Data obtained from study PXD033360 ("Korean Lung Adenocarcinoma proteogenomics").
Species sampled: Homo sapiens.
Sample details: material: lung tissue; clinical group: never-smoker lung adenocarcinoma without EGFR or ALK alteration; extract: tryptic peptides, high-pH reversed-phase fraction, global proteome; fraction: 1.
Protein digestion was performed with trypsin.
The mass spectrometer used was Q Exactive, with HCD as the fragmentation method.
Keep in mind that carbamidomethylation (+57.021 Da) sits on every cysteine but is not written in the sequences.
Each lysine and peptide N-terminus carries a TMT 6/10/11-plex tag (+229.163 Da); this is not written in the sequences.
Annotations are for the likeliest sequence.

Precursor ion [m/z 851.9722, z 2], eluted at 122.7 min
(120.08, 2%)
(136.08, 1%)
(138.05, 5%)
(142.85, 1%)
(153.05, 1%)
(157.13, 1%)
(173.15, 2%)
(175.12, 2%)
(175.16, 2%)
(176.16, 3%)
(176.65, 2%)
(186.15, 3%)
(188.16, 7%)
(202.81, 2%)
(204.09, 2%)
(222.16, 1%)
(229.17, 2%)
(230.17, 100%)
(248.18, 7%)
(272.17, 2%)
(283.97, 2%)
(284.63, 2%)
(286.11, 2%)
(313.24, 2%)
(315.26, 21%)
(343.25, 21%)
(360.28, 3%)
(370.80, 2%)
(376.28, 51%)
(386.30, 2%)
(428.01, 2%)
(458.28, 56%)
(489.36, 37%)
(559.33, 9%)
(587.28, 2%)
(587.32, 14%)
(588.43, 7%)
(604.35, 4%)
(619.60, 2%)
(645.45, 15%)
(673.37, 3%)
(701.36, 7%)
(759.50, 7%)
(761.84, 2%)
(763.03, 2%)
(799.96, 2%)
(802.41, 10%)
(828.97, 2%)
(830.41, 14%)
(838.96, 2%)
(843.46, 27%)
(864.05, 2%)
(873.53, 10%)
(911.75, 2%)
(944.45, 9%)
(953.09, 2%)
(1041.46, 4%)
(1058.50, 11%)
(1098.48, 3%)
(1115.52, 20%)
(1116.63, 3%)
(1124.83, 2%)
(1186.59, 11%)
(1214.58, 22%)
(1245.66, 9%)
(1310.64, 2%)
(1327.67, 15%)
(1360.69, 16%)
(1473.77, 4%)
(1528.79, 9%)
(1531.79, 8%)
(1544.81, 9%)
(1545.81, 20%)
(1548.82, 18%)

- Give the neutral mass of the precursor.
  It comes to 1701.930 Da, via (m/z − 1.00728) × 2.

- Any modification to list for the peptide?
  Negative.

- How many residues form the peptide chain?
  A total of 11 residues.

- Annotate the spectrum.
  376.28 y1
489.36 y2
588.43 y3
645.45 y4
759.50 y5
873.53 y6
1116.63 y8
1245.66 y9
1360.69 y10
343.25 b1
458.28 b2
587.32 b3
701.36 b4
830.41 b5
944.45 b6
1058.50 b7
1115.52 b8
1214.58 b9
1327.67 b10
1041.46 b7-NH3
1098.48 b8-NH3
1310.64 b10-NH3
315.26 a1
559.33 a3
673.37 a4
802.41 a5
1186.59 a9
843.46 precursor-NH3²⁺
286.11 internal-NNG
230.17 whole tag

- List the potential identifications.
  IDENENNGVLK
Certainty: 0.99

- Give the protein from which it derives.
  DDB1- and CUL4-associated factor 8 (DCAF8, Q5TAQ9), residues 364 to 374.

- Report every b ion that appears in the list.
  b1, b2, b3, b4, b5, b6, b7, b8, b9 and b10.

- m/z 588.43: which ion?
  The signal at m/z 588.43 is annotated y3: the last 3 residues (VLK), charge 1+.

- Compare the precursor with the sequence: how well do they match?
  By calculation the m/z is 851.9724, which means an error of -0.3 ppm.